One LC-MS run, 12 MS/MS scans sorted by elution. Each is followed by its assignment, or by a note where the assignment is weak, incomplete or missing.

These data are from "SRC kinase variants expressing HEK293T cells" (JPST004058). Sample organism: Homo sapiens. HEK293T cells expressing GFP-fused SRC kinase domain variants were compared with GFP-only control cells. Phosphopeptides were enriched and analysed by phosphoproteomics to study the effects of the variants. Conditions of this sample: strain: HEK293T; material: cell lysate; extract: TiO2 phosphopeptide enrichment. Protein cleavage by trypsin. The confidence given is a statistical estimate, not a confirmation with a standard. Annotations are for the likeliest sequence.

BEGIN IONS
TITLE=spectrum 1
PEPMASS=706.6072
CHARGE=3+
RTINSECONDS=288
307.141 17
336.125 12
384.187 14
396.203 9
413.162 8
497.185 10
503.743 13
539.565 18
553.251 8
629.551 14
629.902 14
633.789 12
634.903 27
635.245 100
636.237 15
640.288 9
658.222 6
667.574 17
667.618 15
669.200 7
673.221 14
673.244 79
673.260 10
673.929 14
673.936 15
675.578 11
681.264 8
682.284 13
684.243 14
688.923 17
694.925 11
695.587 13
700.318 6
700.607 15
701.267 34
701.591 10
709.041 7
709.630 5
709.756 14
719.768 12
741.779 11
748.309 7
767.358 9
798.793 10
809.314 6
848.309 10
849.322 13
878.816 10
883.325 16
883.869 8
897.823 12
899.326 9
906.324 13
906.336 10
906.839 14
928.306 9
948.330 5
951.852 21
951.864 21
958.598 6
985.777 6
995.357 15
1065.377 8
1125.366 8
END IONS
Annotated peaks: 307.141 (y(2) +C[+57.0215]K) | 497.185 (y(7)++) | 883.325 (y(14)++) | 951.852 (y(15)++ +H) | 634.903 (y(15)+++) | 682.284 (b(6)) | 906.336 (b(15)++) | 709.756 (y(11)-H2O++) | 336.125 (b(3)-NH3) | 897.823 (b(15)-NH3++) | 673.936 (parent-H3PO4+++) | 700.607 (parent-H2O+++) | 906.839 (b(15)++ isotope)
Candidates:
1) SQHAEEQSNNGRY[+79.9663]DDC[+57.0215]K (confidence 85%)
Mods: phosphorylation on Y13 and carbamidomethylation on C16
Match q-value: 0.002
Source protein: Ubiquitin carboxyl-terminal hydrolase 34 (USP34, Q70CQ2)
Position in protein: 3432-3448
Species: Homo sapiens
Residues whose order the peaks leave open: S1-Q2, A4-E6, Q7-N10, G11-D15, C16-K17

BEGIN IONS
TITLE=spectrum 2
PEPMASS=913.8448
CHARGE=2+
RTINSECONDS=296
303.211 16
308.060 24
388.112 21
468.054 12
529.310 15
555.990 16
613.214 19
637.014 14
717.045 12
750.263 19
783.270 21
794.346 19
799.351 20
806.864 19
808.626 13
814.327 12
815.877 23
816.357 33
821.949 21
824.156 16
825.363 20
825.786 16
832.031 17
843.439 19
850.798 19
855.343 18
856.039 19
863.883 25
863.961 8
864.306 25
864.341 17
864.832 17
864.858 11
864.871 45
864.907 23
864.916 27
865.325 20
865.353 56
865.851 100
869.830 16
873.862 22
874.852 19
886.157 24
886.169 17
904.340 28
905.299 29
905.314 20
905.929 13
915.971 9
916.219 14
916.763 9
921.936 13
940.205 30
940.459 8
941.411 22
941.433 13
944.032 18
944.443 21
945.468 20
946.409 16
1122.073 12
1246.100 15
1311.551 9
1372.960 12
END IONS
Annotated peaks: 303.211 (y(2) +RK) | 529.310 (y(4) +PE) | 825.363 (y(6) +ES[+79.9663]) | 1311.551 (y(11)) | 814.327 (y(14)-H3PO4++) | 904.340 (b(9)-H3PO4) | 864.858 (parent-H3PO4++) | 905.314 (parent-NH3++)
Candidates:
1) TSC[+57.0215]S[+79.9663]GSGERES[+79.9663]PERK (confidence 30%)
2) TS[+79.9663]C[+57.0215]SGSGERES[+79.9663]PERK (confidence 30%)
3) TSC[+57.0215]SGS[+79.9663]GERES[+79.9663]PERK (confidence 10%)
4) T[+79.9663]SC[+57.0215]SGSGERES[+79.9663]PERK (confidence 5%)
The fragments leave the site open.

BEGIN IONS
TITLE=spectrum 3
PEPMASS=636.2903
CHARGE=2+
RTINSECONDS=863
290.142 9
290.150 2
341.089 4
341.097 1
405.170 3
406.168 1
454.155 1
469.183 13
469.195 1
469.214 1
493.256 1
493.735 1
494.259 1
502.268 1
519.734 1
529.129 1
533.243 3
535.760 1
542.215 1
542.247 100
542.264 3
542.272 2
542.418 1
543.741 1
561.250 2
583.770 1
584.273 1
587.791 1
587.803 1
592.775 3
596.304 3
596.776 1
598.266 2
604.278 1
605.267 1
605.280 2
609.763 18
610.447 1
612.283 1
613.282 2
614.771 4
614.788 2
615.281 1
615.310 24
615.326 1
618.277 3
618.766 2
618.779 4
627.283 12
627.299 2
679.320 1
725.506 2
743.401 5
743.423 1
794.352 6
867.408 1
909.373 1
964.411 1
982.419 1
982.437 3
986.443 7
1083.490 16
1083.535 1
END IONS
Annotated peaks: 290.142 (y(2) +DR) | 405.170 (y(3) +D) | 615.310 (y(5) +PI) | 743.401 (y(6) +K) | 986.443 (y(7) +Y[+79.9663]) | 1083.490 (y(8) +P) | 542.247 (y(8)++) | 592.775 (y(9)++ +T) | 867.408 (b(7)) | 982.419 (b(8) +D) | 533.243 (y(8)-H2O++) | 583.770 (y(9)-H2O++) | 964.411 (b(8)-H2O) | 627.283 (parent-H2O++) | 341.089 (int(PY[+79.9663])) | 469.183 (int(PY[+79.9663]K)) | 679.320 (int(PY[+79.9663]KPI)) | 794.352 (int(PY[+79.9663]KPID)) | 584.273 (y(9)-H2O++ isotope)
Candidates:
1) STPY[+79.9663]KPIDDR (confidence 99%)
Mods: phosphorylation on Y4
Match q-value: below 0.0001
Source protein: ATPase family gene 2 protein homolog A (AFG2A, Q8NB90)
Position in protein: 250-259
Species: Homo sapiens
Residues whose order the peaks leave open: P6-I7, D9-R10

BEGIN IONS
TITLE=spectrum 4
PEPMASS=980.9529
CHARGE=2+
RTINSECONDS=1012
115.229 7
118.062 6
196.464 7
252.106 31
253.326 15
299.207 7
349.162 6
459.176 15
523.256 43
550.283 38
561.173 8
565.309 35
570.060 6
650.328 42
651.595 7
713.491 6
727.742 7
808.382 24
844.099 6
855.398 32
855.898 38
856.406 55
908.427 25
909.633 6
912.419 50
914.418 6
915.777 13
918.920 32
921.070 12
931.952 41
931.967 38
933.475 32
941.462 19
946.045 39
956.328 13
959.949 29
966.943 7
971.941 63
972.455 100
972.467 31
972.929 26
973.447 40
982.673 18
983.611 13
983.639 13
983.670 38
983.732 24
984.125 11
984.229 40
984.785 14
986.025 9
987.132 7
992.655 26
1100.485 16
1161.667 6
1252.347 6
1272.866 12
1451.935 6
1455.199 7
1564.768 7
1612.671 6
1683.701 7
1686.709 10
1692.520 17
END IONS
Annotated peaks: 855.398 (y(14)++) | 912.419 (y(15)++ +N) | 252.106 (b(2) +HN) | 349.162 (b(3) +P) | 650.328 (b(6) +TVT) | 972.467 (b(9) +GHQ) | 1686.709 (b(14)) | 1100.485 (y(8)-NH3) | 931.967 (parent-H3PO4++) | 971.941 (parent-H2O++) | 972.455 (parent-NH3++) | 855.898 (y(14)++ isotope) | 856.406 (y(14)++ 2nd isotope)
Candidates:
1) HNPTVTGHQEQTY[+79.9663]LQK (confidence 85%)
Mods: phosphorylation on Y13
Source protein: La-related protein 4 (LARP4, Q71RC2)
Position in protein: 413-428
Species: Homo sapiens
Residues whose order the peaks leave open: T4-T6, G7-Q9, E10-L14, Q15-K16

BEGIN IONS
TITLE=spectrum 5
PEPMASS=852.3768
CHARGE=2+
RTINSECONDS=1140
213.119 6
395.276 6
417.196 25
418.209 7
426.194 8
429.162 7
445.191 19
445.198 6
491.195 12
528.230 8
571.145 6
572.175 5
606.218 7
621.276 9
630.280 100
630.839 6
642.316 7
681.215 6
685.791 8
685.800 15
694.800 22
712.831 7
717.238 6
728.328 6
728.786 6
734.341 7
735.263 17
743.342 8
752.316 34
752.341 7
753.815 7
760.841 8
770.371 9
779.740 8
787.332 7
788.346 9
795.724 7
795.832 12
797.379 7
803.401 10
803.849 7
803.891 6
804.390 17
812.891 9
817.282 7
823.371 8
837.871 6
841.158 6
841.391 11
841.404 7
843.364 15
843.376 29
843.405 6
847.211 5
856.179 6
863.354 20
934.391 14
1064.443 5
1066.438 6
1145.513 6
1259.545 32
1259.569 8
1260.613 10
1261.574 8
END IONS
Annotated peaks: 491.195 (y(3) +Y[+79.9663]TK) | 606.218 (y(4) +D) | 735.263 (y(5) +E) | 863.354 (y(6) +K) | 934.391 (y(7) +A) | 1259.545 (y(10) +PVE) | 630.280 (y(10)++) | 694.800 (y(11)++ +E) | 752.316 (y(12)++ +D) | 795.832 (y(13)++ +S) | 445.191 (b(4)) | 770.371 (b(7) +PVE) | 841.391 (b(8) +A) | 728.786 (b(12)++) | 717.238 (y(5)-H2O) | 621.276 (y(10)-H2O++) | 685.800 (y(11)-H2O++) | 787.332 (y(13)-NH3++) | 752.341 (b(7)-H2O) | 823.371 (b(8)-H2O) | 417.196 (a(4)) | 803.401 (parent-H3PO4++) | 843.364 (parent-H2O++) | 429.162 (int(SDEP))
Candidates:
1) LSDEPVEAKEDY[+79.9663]TK (confidence 99%)
Mods: phosphorylation on Y12
Source protein: Ribonuclease H2 subunit B (RNASEH2B, Q5TBB1)
Position in protein: 251-264
Species: Homo sapiens
Residues whose order the peaks leave open: P5-E7, T13-K14

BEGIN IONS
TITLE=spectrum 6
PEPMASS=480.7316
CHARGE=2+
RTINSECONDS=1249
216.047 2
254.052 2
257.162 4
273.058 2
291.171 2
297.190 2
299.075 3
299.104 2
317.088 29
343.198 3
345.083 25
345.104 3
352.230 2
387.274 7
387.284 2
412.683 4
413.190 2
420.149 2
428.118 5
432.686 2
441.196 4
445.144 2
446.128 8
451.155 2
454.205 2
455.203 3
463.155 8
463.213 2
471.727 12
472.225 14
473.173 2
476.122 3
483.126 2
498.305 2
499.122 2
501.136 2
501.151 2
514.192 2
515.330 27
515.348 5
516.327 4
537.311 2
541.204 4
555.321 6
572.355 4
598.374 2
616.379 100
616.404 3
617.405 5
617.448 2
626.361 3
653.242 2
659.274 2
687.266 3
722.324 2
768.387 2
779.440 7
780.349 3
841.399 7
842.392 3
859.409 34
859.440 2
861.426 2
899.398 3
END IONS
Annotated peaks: 387.274 (y(3) +LVR) | 515.330 (y(4) +Q) | 616.379 (y(5) +T) | 859.409 (y(6) +Y[+79.9663]) | 345.083 (b(2) +TY[+79.9663]) | 446.128 (b(3) +T) | 687.266 (b(5) +QL) | 257.162 (y(2)-NH3) | 498.305 (y(4)-NH3) | 598.374 (y(5)-H2O) | 841.399 (y(6)-H2O) | 842.392 (y(6)-NH3) | 428.118 (b(3)-H2O) | 317.088 (a(2)) | 471.727 (parent-H2O++) | 472.225 (parent-NH3++) | 343.198 (int(TQL))
Candidates:
1) TY[+79.9663]TQLVR (confidence 99%)
Mods: phosphorylation on Y2
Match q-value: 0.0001
Source protein: U5 small nuclear ribonucleoprotein 200 kDa helicase (SNRNP200, O75643)
Position in protein: 604-610
Species: Homo sapiens
Residues whose order the peaks leave open: V6-R7

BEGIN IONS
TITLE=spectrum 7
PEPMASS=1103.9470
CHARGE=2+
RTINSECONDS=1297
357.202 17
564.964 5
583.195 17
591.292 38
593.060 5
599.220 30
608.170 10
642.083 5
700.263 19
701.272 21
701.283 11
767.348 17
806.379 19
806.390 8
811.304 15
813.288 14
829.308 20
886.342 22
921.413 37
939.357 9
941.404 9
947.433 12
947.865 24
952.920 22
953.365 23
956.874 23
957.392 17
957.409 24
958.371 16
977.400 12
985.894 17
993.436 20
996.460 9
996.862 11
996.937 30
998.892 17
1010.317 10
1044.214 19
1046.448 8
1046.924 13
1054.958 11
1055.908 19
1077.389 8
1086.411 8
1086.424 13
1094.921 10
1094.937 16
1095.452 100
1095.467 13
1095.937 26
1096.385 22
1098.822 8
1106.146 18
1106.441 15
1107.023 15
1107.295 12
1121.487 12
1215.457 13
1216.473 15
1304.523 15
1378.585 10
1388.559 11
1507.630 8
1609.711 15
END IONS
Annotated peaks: 591.292 (y(5)) | 806.379 (y(7) +SQ) | 921.413 (y(8) +D) | 1121.487 (y(10) +EA) | 1378.585 (y(12) +QE) | 1507.630 (y(13) +E) | 1046.924 (y(18)++) | 599.220 (b(5)) | 700.263 (b(6) +T) | 829.308 (b(7) +E) | 1086.411 (b(9) +QE) | 1215.457 (b(10) +E) | 953.365 (y(16)-NH3++) | 811.304 (b(7)-H2O) | 939.357 (b(8)-H2O) | 1054.958 (parent-H3PO4++) | 1094.937 (parent-H2O++)
Candidates:
1) NVAAY[+79.9663]TEQEEADSQGC[+57.0215]VQK (confidence 99%)
Mods: phosphorylation on Y5 and carbamidomethylation on C16
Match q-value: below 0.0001
Source protein: Golgin subfamily A member 4 (GOLGA4, Q13439)
Position in protein: 1714-1732
Species: Homo sapiens
Residues whose order the peaks leave open: V2-Y5, Q8-E9, S13-Q14, G15-K19

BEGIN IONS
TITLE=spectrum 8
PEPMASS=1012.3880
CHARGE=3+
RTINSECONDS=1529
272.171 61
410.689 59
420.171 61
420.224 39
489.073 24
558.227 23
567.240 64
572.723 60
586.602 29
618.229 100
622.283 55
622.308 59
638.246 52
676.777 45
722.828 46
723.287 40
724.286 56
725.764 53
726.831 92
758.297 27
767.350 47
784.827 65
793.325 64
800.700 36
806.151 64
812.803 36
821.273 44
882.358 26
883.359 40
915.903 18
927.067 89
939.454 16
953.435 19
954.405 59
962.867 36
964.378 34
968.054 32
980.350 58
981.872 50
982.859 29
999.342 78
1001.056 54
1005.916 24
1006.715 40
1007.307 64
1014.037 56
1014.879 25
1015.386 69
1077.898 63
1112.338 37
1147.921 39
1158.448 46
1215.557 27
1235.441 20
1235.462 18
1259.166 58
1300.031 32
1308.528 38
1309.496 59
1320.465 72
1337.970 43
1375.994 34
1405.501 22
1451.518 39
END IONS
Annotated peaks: 420.224 (y(3) +WSK) | 622.283 (y(5) +SD) | 410.689 (y(7)++ +PT) | 725.764 (y(12)++) | 962.867 (y(16)++) | 1077.898 (y(18)++ +ET) | 420.171 (b(5)) | 723.287 (b(8) +SSE) | 676.777 (y(12)-H3PO4++) | 964.378 (y(17)-H3PO4++) | 1147.921 (y(20)-H2O++) | 1006.715 (parent-NH3+++)
Candidates:
1) SSSSASSEASETC[+57.0215]QSVSEC[+57.0215]SS[+79.9663]PTSDWSK (confidence 50%)
2) SSSSASSEASETC[+57.0215]QSVSEC[+57.0215]S[+79.9663]SPTSDWSK (confidence 25%)
3) SSSSASSEASETC[+57.0215]QSVS[+79.9663]EC[+57.0215]SSPTSDWSK (confidence 10%)
The fragments leave the site open.
Source protein: Protein MTSS 2 (MTSS2, Q765P7)
Position in protein: 353-380
Species: Homo sapiens

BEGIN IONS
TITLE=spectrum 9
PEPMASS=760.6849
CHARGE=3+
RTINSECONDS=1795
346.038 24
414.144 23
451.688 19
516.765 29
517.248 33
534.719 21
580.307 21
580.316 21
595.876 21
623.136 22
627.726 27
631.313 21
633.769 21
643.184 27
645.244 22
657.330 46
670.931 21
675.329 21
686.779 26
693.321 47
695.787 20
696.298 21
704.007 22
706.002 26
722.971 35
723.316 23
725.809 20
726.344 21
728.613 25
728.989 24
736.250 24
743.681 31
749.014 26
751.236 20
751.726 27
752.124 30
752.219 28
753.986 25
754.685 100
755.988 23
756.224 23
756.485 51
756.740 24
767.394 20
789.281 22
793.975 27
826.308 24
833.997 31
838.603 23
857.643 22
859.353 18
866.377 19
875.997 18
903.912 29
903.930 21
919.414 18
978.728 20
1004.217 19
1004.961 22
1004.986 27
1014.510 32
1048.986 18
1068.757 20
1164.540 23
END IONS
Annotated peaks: 1014.510 (y(10)) | 657.330 (y(13)++ +TPT) | 903.912 (y(16)++ +Y[+79.9663]LH) | 1004.961 (y(18)++ +TT) | 534.719 (b(9)++) | 633.769 (b(11)++ +PT) | 725.809 (b(13)++ +PS) | 754.685 (parent-H2O+++)
Candidates:
1) SPSTTY[+79.9663]LHTPTPSEDAAIPSK (confidence 85%)
Mods: phosphorylation on Y6
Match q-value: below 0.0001
Source protein: Chromatin assembly factor 1 subunit A (CHAF1A, Q13111)
Position in protein: 775-795
Species: Homo sapiens
Residues whose order the peaks leave open: S1-S3, Y6-H8, P10-T11, P12-S13, E14-K21

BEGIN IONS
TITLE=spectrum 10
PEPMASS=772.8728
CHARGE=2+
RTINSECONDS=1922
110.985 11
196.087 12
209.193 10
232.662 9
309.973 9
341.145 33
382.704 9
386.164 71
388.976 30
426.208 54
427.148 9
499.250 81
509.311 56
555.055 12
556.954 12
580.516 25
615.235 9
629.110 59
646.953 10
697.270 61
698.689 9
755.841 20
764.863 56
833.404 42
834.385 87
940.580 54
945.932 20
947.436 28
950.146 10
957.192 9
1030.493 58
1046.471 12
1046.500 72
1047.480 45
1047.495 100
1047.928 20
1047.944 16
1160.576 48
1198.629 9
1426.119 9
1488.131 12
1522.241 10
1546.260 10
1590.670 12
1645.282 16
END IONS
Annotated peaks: 947.436 (y(8)) | 1046.500 (y(9) +V) | 386.164 (b(4)) | 499.250 (b(5) +L)
Candidates:
1) GDNVLVNTY[+79.9663]SGVVK (confidence 60%)

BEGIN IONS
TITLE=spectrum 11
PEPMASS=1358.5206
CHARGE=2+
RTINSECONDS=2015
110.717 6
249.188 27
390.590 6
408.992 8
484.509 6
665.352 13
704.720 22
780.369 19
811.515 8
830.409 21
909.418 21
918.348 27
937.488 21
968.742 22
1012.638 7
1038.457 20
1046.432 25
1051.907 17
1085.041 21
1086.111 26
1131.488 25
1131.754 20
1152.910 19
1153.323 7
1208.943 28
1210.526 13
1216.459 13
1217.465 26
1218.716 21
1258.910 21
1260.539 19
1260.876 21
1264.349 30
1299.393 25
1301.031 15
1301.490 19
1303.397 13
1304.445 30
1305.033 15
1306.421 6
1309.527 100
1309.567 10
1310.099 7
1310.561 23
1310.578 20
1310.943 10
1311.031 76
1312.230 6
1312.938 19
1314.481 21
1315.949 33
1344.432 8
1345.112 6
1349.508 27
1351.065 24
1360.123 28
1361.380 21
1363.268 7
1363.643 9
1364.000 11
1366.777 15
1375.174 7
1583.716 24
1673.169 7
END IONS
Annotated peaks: 665.352 (y(7)) | 780.369 (y(8) +D) | 909.418 (y(9) +E) | 1038.457 (y(10) +E) | 1210.526 (y(12) +GD) | 1208.943 (y(22)++) | 1217.465 (y(23)-H3PO4++) | 1314.481 (y(24)-NH3++) | 1309.527 (parent-H3PO4++) | 1349.508 (parent-H2O++)
Candidates:
1) ALDIS[+79.9663]LS[+79.9663]SGEEDEGDEEDSTAGTTK (confidence 35%)
2) ALDIS[+79.9663]LSS[+79.9663]GEEDEGDEEDSTAGTTK (confidence 30%)
3) ALDISLS[+79.9663]S[+79.9663]GEEDEGDEEDSTAGTTK (confidence 20%)
The fragments leave the site open.
Source protein: pre-rRNA 2'-O-ribose RNA methyltransferase FTSJ3 (FTSJ3, Q8IY81)
Position in protein: 329-353
Species: Homo sapiens

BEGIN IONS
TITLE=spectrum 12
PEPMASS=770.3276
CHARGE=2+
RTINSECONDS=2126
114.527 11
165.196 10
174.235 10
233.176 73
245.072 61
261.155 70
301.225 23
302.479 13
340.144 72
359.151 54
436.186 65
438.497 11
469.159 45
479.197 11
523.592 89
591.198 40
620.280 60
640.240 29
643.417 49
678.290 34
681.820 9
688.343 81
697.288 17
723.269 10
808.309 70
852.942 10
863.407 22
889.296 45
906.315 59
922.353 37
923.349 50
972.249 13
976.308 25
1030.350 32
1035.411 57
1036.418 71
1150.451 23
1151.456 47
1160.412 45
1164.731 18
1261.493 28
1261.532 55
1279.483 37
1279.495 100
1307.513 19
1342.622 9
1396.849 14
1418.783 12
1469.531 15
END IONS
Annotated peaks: 808.309 (y(6)) | 922.353 (y(7) +N) | 1035.411 (y(8) +L) | 1150.451 (y(9) +D) | 1279.495 (y(10) +E) | 640.240 (y(10)++) | 261.155 (b(2) +FI) | 863.407 (b(7)) | 1261.493 (y(10)-H2O) | 1036.418 (y(8) isotope)
Candidates:
1) FIEDLNMY[+79.9663]EASK (confidence 99%)
Mods: phosphorylation on Y8
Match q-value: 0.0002
Source protein: LIM domain-containing protein 1 (LIMD1, Q9UGP4)
Position in protein: 14-25
Species: Homo sapiens
Residues whose order the peaks leave open: F1-I2, Y8-K12